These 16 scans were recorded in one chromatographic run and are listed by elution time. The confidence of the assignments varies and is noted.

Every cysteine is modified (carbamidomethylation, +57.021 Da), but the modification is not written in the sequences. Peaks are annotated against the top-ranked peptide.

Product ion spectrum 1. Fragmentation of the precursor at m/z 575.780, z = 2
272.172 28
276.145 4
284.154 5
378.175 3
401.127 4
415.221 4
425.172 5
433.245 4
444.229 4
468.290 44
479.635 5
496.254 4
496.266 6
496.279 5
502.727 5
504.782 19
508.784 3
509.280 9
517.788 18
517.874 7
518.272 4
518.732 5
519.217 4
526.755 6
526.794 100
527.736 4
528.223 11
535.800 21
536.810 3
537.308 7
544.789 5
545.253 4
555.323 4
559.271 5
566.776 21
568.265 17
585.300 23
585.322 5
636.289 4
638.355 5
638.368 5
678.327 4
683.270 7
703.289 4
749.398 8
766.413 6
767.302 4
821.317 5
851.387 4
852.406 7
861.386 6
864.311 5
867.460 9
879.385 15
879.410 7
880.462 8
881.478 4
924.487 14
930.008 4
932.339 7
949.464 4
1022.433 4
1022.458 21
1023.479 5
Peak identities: 272.17 -> y2 | 468.29 -> y4 | 502.73 -> y9-H2O++ | 526.79 -> prec-H3PO4++ | 537.31 -> y5-H3PO4 | 566.78 -> prec-H2O++ | 585.30 -> b6-H3PO4 | 638.36 -> y6-H3PO4 | 683.27 -> b6 | 766.41 -> y7-H3PO4 | 861.39 -> b8-H2O | 867.46 -> y8-H3PO4 | 879.39 -> b8 | 924.49 -> y9-H3PO4 | 1022.46 -> y9
Putative peptide: KGTQTS[+79.9663]PVPR
Match confidence: fairly high, 85%
Alternatives: KGTQT[+79.9663]SPVPR (very low, 10%)
Modifications: phosphorylation on S6; Formula: C45H80N15O18P; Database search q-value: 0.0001; From protein: Zinc finger protein 423 (ZNF423, Q2M1K9); Protein positions: 1155-1164; Species: Homo sapiens; Observed mass: 1149.545 Da

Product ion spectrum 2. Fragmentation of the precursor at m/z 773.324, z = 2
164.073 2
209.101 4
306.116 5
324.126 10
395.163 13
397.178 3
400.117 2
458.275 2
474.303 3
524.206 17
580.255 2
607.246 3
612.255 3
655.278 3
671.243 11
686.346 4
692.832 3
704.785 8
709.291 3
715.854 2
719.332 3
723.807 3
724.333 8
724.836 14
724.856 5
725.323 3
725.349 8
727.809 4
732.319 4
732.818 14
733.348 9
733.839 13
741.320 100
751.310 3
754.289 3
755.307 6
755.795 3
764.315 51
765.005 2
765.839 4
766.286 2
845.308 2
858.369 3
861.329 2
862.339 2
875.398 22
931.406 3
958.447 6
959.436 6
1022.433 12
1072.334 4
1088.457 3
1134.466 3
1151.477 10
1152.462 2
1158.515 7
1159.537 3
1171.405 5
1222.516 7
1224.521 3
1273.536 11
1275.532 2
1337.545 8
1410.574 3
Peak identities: 209.10 -> b2 | 306.12 -> b3-H2O | 324.13 -> b3 | 395.16 -> b4 | 474.30 -> y4 | 524.21 -> b5 | 607.25 -> b6-CH4SO | 671.24 -> b6 | 704.79 -> y12++ | 724.33 -> prec-H3PO4++ | 724.84 -> prec-H3PO4++ iso1 | 741.32 -> prec-CH4SO++ | 754.29 -> b7-H2O | 764.32 -> prec-H2O++ | 858.37 -> y7-NH3 | 875.40 -> y7 | 1022.43 -> y8 | 1072.33 -> b9 | 1134.47 -> y9-NH3 | 1151.48 -> y9 | 1158.52 -> y10-CH4SO | 1171.41 -> b10 | 1222.52 -> y10 | 1273.54 -> y11-CH4SO | 1337.55 -> y11
Putative peptide: HADAEM[+15.9949]TGY[+79.9663]VVTR
Match confidence: high, 99%
Alternatives: -
Modifications: oxidation on M6 and phosphorylation on Y9; Formula: C61H97N18O25PS; From protein: Mitogen-activated protein kinase 13 (MAPK13, O15264); Protein positions: 174-186; Species: Homo sapiens; Observed mass: 1544.633 Da

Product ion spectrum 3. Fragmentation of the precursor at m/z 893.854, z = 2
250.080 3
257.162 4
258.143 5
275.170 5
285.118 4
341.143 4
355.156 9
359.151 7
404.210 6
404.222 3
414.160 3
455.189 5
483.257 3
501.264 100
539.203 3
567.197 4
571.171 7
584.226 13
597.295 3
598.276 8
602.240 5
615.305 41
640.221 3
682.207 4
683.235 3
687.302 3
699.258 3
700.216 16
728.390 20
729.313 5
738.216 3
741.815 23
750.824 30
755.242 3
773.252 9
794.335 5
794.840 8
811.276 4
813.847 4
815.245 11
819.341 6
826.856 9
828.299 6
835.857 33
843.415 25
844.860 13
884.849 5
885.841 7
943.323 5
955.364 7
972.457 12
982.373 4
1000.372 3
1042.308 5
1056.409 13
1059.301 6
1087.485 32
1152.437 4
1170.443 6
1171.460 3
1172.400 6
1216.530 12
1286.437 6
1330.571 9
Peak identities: 258.14 -> y2-NH3 | 275.17 -> y2 | 341.14 -> int. NPE | 359.15 -> b4-H3PO4 | 404.21 -> y3 | 483.26 -> y4-H2O | 501.26 -> y4 | 571.17 -> b5 | 597.30 -> y5-H2O | 598.28 -> y5-NH3 | 602.24 -> b6-H3PO4 | 615.31 -> y5 | 682.21 -> b6-H2O | 700.22 -> b6 | 728.39 -> y6 | 750.82 -> y13-H3PO4++ | 794.34 -> y14-H3PO4++ | 794.84 -> y14-H3PO4++ iso1 | 815.25 -> b7 | 843.42 -> y7 | 844.86 -> prec-H3PO4++ | 884.85 -> prec-H2O++ | 972.46 -> y8 | 1059.30 -> b9 | 1087.49 -> y9 | 1172.40 -> b10 | 1216.53 -> y10 | 1286.44 -> b11 | 1330.57 -> y11
Putative peptide: TSS[+79.9663]TNEDEDLNPEQK
Match confidence: low, 60%
Alternatives: TSST[+79.9663]NEDEDLNPEQK (very low, 25%); TS[+79.9663]STNEDEDLNPEQK (very low, 10%)
From protein: Transcription factor 12 (TCF12, Q99081); Protein positions: 557-571; Species: Homo sapiens; Observed mass: 1785.693 Da

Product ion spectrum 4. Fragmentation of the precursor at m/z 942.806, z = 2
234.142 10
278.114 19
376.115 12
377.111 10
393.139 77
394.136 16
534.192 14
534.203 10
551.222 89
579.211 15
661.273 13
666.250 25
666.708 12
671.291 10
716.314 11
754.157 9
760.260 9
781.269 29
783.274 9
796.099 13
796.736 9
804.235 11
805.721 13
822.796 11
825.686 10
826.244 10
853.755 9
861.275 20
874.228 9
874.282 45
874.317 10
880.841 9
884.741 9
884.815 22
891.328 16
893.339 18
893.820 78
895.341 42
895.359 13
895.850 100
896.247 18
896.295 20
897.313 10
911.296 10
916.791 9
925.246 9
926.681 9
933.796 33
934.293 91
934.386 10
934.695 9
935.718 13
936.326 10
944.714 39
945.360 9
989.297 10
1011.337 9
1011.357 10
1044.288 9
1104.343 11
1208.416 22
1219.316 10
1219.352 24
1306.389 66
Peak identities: 234.14 -> y2 | 278.11 -> b2 | 376.12 -> b3-NH3 | 393.14 -> b3 | 551.22 -> a4 | 579.21 -> b4 | 661.27 -> y6-H3PO4 | 666.25 -> b5 | 781.27 -> b6 | 861.28 -> y14++ | 874.28 -> y7 | 891.33 -> y8-H3PO4 | 893.82 -> prec-H3PO4++ | 896.30 -> b7 | 933.80 -> prec-H2O++ | 934.29 -> prec-NH3++ | 989.30 -> y8 | 1011.34 -> b8 | 1104.34 -> y9 | 1208.42 -> y11-H3PO4 | 1219.35 -> y10 | 1306.39 -> y11
Putative peptide: YNDWSDDDDDS[+79.9663]NESK
Match confidence: low, 50%
Alternatives: YNDWSDDDDDSNES[+79.9663]K (low, 50%)
From protein: Armadillo repeat-containing X-linked protein 3 (ARMCX3, Q9UH62); Protein positions: 57-71; Species: Homo sapiens; Observed mass: 1883.597 Da

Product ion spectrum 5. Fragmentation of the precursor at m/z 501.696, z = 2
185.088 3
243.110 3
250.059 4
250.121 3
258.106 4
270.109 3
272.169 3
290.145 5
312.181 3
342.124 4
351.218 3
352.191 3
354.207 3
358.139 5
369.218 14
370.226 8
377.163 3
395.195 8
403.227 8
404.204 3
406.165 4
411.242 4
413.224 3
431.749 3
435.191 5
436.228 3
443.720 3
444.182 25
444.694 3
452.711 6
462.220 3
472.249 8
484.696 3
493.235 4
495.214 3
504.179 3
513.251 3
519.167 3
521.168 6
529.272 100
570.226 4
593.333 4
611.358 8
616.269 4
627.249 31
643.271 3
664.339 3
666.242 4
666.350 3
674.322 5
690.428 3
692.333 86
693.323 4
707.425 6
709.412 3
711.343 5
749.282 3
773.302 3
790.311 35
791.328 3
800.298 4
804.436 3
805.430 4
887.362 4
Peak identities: 290.15 -> y2 | 358.14 -> b3-H2O | 395.20 -> y7-H3PO4++ | 403.23 -> y3 | 444.18 -> y7++ | 452.71 -> prec-H3PO4++ | 472.25 -> y4-H3PO4 | 529.27 -> y5-H3PO4 | 570.23 -> y4 | 627.25 -> y5 | 692.33 -> y6-H3PO4 | 790.31 -> y6 | 887.36 -> y7
Putative peptide: DPYGS[+79.9663]LDR
Match confidence: high, 99%
Alternatives: -
Modifications: phosphorylation on S5; Formula: C39H60N11O18P; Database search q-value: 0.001; From protein: MARVEL domain-containing protein 2 (MARVELD2, Q8N4S9); Protein positions: 157-164; Species: Homo sapiens; Observed mass: 1001.377 Da

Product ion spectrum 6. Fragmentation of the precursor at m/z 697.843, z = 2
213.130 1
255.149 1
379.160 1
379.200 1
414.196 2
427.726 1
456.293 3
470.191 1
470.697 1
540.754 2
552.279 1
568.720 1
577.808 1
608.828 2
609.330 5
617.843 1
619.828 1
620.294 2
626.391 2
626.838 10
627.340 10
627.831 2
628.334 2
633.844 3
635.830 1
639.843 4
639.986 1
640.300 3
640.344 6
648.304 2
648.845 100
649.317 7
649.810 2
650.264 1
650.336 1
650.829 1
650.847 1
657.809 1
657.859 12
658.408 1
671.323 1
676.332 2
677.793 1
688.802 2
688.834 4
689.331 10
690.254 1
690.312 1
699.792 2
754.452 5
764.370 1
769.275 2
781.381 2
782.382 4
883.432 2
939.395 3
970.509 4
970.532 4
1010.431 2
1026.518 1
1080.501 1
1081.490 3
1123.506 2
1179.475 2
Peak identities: 255.15 -> y2-NH3 | 456.29 -> y4 | 470.19 -> b8++ | 626.39 -> y6 | 648.85 -> prec-H3PO4++ | 671.32 -> b6-H3PO4 | 688.83 -> prec-H2O++ | 689.33 -> prec-NH3++ | 754.45 -> y7 | 769.28 -> b6 | 939.40 -> b8 | 970.53 -> y9 | 1010.43 -> b9 | 1123.51 -> b10
Putative peptide: RTS[+79.9663]SEQAVALPR
Match confidence: low, 60%
Alternatives: RT[+79.9663]SSEQAVALPR (very low, 25%); RTSS[+79.9663]EQAVALPR (very low, 10%)
From protein: Nuclear factor of activated T-cells, cytoplasmic 4 (NFATC4, Q14934); Protein positions: 332-343; Species: Homo sapiens; Observed mass: 1393.671 Da

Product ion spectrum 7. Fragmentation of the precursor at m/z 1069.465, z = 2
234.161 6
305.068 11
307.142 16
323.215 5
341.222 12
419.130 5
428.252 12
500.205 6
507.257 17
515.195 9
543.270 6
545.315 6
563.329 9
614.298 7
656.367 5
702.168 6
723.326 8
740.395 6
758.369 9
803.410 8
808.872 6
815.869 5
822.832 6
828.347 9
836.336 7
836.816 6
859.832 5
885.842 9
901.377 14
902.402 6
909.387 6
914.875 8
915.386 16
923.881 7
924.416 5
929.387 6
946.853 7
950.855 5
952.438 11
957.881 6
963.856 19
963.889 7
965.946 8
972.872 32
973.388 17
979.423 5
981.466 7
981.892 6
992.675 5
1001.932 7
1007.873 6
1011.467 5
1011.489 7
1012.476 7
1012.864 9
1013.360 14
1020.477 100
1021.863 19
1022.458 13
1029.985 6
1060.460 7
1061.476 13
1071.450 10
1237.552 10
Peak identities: 305.07 -> b2 | 307.14 -> y2 | 507.26 -> y4 | 515.20 -> b4 | 545.32 -> b5-H3PO4 | 723.33 -> y6 | 803.41 -> b7-H3PO4 | 901.38 -> b7 | 1020.48 -> prec-H3PO4++ | 1060.46 -> prec-H2O++ | 1237.55 -> y11
Putative peptide: HS[+79.9663]PIKEEPCGSLSETVCK
Match confidence: fairly high, 90%
Alternatives: -
Modifications: phosphorylation on S2; Formula: C85H141N24O34PS2; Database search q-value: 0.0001; From protein: Male-specific lethal 1 homolog (MSL1, Q68DK7); Protein positions: 361-378; Species: Homo sapiens; Observed mass: 2136.915 Da

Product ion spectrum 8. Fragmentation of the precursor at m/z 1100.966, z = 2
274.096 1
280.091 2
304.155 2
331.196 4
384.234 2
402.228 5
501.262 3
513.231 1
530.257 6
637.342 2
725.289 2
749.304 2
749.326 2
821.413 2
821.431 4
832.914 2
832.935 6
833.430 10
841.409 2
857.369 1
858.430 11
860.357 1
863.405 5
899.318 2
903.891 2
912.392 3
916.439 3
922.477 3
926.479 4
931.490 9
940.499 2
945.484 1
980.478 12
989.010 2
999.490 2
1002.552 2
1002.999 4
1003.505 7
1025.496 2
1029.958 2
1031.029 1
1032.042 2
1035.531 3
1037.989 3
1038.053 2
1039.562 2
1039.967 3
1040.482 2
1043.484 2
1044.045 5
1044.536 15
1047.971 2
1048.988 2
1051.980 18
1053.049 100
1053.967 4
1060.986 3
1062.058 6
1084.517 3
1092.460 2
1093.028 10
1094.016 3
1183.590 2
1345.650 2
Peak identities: 331.20 -> y3 | 384.23 -> b4 | 402.23 -> y4 | 637.34 -> b7-H2O | 860.36 -> y17-H3PO4++ | 1051.98 -> prec-H3PO4++ | 1092.46 -> prec-NH3++
Putative peptide: AGVRPSSSGSAWEACS[+79.9663]EAPSK
Match confidence: very low, 20%
Alternatives: AGVRPSSSGS[+79.9663]AWEACSEAPSK (very low, 15%); AGVRPSS[+79.9663]SGSAWEACSEAPSK (very low, 10%); AGVRPSSS[+79.9663]GSAWEACSEAPSK (very low, 5%); something unlisted (low, 50%)
Observed mass: 2199.917 Da

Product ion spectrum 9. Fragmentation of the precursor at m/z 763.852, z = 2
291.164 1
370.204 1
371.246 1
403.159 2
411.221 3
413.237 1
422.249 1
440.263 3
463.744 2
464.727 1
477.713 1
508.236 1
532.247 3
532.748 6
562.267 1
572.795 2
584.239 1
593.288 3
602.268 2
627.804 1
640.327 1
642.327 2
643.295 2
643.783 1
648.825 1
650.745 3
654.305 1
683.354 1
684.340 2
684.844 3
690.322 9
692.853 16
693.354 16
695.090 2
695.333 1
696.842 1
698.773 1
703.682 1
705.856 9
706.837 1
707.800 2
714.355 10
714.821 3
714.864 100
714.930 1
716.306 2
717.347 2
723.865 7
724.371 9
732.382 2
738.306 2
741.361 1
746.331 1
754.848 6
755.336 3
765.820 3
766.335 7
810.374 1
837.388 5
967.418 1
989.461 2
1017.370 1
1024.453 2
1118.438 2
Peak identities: 370.20 -> b7-H3PO4++ | 371.25 -> b3 | 440.26 -> b4-H3PO4 | 627.80 -> b12-H3PO4++ | 690.32 -> y6 | 714.86 -> prec-H3PO4++ | 738.31 -> b6 | 754.85 -> prec-H2O++ | 755.34 -> prec-NH3++ | 837.39 -> b7 | 989.46 -> y9
Putative peptide: RLTS[+79.9663]AEVPMATDR
Match confidence: fairly high, 85%
Alternatives: RLT[+79.9663]SAEVPMATDR (very low, 5%)
Modifications: phosphorylation on S4; Formula: C59H104N19O24PS; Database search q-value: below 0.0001; From protein: Rho family-interacting cell polarization regulator 2 (RIPOR2, Q9Y4F9); Protein positions: 570-582; Species: Homo sapiens; Observed mass: 1525.689 Da

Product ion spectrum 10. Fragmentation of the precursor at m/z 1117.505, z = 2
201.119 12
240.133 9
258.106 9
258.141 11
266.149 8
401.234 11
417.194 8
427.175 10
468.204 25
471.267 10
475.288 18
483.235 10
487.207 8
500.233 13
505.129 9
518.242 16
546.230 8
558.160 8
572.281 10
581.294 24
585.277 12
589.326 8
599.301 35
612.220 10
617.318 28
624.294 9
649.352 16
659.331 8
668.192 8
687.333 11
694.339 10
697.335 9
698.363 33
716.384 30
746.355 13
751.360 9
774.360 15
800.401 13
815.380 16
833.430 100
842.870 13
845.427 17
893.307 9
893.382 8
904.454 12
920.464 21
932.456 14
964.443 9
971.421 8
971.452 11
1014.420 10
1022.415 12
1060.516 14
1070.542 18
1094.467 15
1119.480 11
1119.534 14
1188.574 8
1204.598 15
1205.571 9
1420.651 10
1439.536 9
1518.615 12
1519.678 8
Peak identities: 258.14 -> y2-NH3 | 401.23 -> b4 | 475.29 -> y4 | 599.30 -> b6-H2O | 617.32 -> b6 | 649.35 -> y6 | 698.36 -> b7-H2O | 716.38 -> b7 | 833.43 -> y8 | 845.43 -> b8 | 920.46 -> y9 | 932.46 -> b9 | 1204.60 -> y12-H3PO4 | 1420.65 -> y14-H3PO4 | 1518.62 -> y14
Putative peptide: VSITSEVESTS[+79.9663]NSPSSSSLQK
Match confidence: very low, 35%
Alternatives: VSITSEVEST[+79.9663]SNSPSSSSLQK (very low, 35%); VSITSEVES[+79.9663]TSNSPSSSSLQK (very low, 10%); VSITSEVESTSNS[+79.9663]PSSSSLQK (very low, 5%)
From protein: Copper-transporting ATPase 1 (ATP7A, Q04656); Protein positions: 345-365; Species: Homo sapiens; Observed mass: 2232.995 Da

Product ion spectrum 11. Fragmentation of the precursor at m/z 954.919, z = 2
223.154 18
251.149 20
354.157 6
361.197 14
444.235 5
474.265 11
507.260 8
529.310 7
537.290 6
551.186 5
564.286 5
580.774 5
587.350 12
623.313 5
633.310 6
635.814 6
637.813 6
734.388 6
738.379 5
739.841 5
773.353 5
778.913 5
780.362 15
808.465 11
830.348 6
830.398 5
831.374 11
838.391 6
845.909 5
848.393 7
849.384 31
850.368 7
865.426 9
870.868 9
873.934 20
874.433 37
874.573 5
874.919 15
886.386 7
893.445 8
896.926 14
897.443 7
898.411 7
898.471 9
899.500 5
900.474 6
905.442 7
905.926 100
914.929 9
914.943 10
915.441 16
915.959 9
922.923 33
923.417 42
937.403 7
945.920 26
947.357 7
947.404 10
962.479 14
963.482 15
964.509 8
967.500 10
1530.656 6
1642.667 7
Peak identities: 223.15 -> a2 | 251.15 -> b2 | 361.20 -> b3-H2O | 474.27 -> y4 | 507.26 -> b4 | 564.29 -> b5 | 580.77 -> y10-H3PO4++ | 587.35 -> y5 | 633.31 -> b6-H2O | 734.39 -> y6 | 780.36 -> b7 | 848.39 -> y7-NH3 | 849.38 -> b8-H3PO4 | 865.43 -> y7 | 886.39 -> y15++ | 905.93 -> prec-H3PO4++ | 922.92 -> prec-CH4SO++ | 923.42 -> prec-CH4SO++ iso1 | 945.92 -> prec-H2O++ | 947.36 -> b8 | 962.48 -> y8 | 963.48 -> y8 iso1
Putative peptide: HLQQGSES[+79.9663]PMM[+15.9949]IGELR
Match confidence: fairly high, 85%
Alternatives: HLQQGSES[+79.9663]PM[+15.9949]MIGELR (very low, 15%)
Modifications: phosphorylation on S8 and oxidation on M11; Formula: C75H126N23O29PS2; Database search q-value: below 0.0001; From protein: Ubiquitin carboxyl-terminal hydrolase 24 (USP24, Q9UPU5); Protein positions: 2597-2612; Species: Homo sapiens; Observed mass: 1907.823 Da

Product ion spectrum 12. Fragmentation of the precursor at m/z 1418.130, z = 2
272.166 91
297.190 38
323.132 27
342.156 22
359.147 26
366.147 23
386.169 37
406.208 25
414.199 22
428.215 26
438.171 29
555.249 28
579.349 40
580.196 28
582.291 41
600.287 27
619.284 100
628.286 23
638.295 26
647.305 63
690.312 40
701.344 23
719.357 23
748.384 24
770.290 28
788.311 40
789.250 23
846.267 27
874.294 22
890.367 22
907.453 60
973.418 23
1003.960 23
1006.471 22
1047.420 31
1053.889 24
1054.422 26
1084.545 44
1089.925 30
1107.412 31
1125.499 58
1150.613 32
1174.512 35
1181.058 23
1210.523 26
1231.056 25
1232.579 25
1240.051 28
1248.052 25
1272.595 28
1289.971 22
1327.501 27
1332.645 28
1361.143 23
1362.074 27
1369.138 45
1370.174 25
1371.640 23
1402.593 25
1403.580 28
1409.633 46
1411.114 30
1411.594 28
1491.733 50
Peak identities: 582.29 -> b5-H2O | 600.29 -> b5 | 619.28 -> y5 | 1150.61 -> y11-H3PO4 | 1369.14 -> prec-H3PO4++ | 1409.63 -> prec-NH3++
Putative peptide: EQTLQGAEEDEDLEGPPSYKPPT[+79.9663]PK
Match confidence: low, 60%
Alternatives: something unlisted (low, 40%)
Observed mass: 2834.245 Da

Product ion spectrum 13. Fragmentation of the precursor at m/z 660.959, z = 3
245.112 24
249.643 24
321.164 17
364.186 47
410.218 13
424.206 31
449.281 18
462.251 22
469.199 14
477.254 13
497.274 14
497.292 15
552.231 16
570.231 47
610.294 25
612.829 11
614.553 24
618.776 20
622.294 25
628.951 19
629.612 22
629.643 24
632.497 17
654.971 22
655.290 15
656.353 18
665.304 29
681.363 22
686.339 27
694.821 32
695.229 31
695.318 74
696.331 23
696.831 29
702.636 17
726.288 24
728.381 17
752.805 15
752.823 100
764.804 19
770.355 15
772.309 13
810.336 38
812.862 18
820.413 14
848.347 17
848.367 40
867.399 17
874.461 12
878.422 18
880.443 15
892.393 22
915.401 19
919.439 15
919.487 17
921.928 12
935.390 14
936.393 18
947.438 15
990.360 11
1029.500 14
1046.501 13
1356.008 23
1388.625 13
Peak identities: 364.19 -> b3 | 497.29 -> y4 | 654.97 -> prec-H2O+++ | 655.29 -> prec-NH3+++ | 681.36 -> y6 | 752.82 -> y13++ | 848.37 -> y7 | 919.44 -> a8 | 935.39 -> y8 | 947.44 -> b8 | 1046.50 -> b9
Putative peptide: ISYIPDEEVSS[+79.9663]PSPPQR
Match confidence: medium, 80%
Alternatives: ISYIPDEEVSSPS[+79.9663]PPQR (very low, 10%)
From protein: Insulin-like growth factor 2 mRNA-binding protein 2 (IGF2BP2, Q9Y6M1); Protein positions: 152-168; Species: Homo sapiens; Observed mass: 1979.855 Da

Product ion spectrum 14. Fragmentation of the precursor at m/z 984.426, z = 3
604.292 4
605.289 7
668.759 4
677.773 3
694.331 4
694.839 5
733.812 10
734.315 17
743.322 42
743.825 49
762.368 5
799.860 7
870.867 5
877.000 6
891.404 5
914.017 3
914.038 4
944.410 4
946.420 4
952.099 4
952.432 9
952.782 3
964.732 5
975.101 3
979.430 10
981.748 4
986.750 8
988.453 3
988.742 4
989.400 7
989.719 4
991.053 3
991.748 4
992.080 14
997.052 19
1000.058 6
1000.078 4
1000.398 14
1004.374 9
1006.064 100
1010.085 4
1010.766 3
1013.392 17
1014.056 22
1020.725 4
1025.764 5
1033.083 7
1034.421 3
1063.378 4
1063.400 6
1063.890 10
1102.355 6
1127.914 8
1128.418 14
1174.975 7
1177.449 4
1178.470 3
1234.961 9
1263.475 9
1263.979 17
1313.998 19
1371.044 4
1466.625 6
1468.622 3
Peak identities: 604.29 -> y11++ | 668.76 -> b12-NH3++ | 694.33 -> y13-H3PO4++ | 694.84 -> y13-H3PO4++ iso1 | 733.81 -> b13++ | 734.32 -> y13-H2O++ | 743.32 -> y13++ | 743.83 -> y13++ iso1 | 799.86 -> y14++ | 1466.63 -> b13 | 1468.62 -> y13-NH3
Putative peptide: ENNSAHNEQNSQIPT[+79.9663]PTDGPSFTVMR
Match confidence: low, 40%
Alternatives: ENNSAHNEQNSQIPTPTDGPS[+79.9663]FTVMR (very low, 10%); ENNSAHNEQNSQIPTPTDGPSFT[+79.9663]VMR (very low, 5%); something unlisted (low, 45%)
Observed mass: 2950.256 Da

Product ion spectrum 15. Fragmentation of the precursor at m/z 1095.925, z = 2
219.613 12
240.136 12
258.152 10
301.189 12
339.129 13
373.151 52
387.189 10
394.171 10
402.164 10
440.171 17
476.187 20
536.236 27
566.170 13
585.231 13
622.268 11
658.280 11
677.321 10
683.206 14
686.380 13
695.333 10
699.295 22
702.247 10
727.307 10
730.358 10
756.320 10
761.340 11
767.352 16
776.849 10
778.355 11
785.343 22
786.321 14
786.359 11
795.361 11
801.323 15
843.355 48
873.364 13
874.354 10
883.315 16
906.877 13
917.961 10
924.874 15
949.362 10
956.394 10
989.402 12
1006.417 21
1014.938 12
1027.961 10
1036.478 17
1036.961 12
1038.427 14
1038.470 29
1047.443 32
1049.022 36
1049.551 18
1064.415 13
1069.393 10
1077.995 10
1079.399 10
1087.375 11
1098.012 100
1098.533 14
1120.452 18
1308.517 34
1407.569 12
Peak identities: 373.15 -> b4-H3PO4 | 387.19 -> y3-H2O | 536.24 -> y4 | 585.23 -> b6-H3PO4 | 683.21 -> b6 | 699.30 -> y5 | 785.34 -> b8-H3PO4 | 786.32 -> y6 | 843.36 -> y7 | 883.32 -> b8 | 989.40 -> y8-NH3 | 1006.42 -> y8 | 1120.45 -> y9 | 1308.52 -> y11 | 1407.57 -> y12
Putative peptide: M[+15.9949]VGS[+79.9663]PDTVGMNYGSYMEEK
Match confidence: high, 99%
Alternatives: -
Modifications: oxidation on M1 and phosphorylation on S4; Formula: C88H136N21O36PS3; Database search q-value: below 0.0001; From protein: Transcriptional regulator ERG (ERG, P11308); Protein positions: 93-111; Species: Homo sapiens; Observed mass: 2189.835 Da

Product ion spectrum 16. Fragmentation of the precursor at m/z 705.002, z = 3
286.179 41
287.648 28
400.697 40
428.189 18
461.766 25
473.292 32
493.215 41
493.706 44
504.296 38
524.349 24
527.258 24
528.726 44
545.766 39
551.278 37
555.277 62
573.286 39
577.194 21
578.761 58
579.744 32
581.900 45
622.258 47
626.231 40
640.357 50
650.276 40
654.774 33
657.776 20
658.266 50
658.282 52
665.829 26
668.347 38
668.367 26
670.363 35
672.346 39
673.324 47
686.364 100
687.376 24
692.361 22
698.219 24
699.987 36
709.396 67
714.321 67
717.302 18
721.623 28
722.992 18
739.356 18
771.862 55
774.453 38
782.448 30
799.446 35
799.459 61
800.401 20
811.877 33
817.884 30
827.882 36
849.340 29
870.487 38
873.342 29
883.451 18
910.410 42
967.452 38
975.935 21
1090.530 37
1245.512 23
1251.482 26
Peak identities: 286.18 -> y5++ | 493.22 -> y8++ | 555.28 -> b6-H2O | 573.29 -> b6 | 622.26 -> y12++ | 657.78 -> y13++ | 668.37 -> b7-H2O | 672.35 -> prec-H3PO4+++ | 686.36 -> b7 | 714.32 -> y14++ | 799.46 -> b8 | 800.40 -> y7-H3PO4 | 870.49 -> b9
Putative peptide: SGSIVELIAGGGSSCS[+79.9663]PVLSR
Match confidence: medium, 75%
Alternatives: SGSIVELIAGGGSSCSPVLS[+79.9663]R (very low, 5%); SGSIVELIAGGGSS[+79.9663]CSPVLSR (very low, 5%)
From protein: Huntingtin (HTT, P42858); Protein positions: 417-437; Species: Homo sapiens; Observed mass: 2111.984 Da

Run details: The sample was taken from Homo sapiens. Proteogenomic study of adenocarcinoma of the esophagogastric junction (AEG), profiling the proteome and phosphoproteome of tumor tissues and paired normal adjacent tissues from 103 untreated patients. Tumor versus normal differences and proteomic subtypes of tumors were examined. Tissue ground in liquid nitrogen, Triton X-100 lysis, TCA precipitation, trypsin digestion; IMAC phosphopeptide enrichment for phosphoproteome; nanoElute nanoLC on 25 cm C18 column, timsTOF Pro in PASEF mode. Protein digestion was performed with trypsin.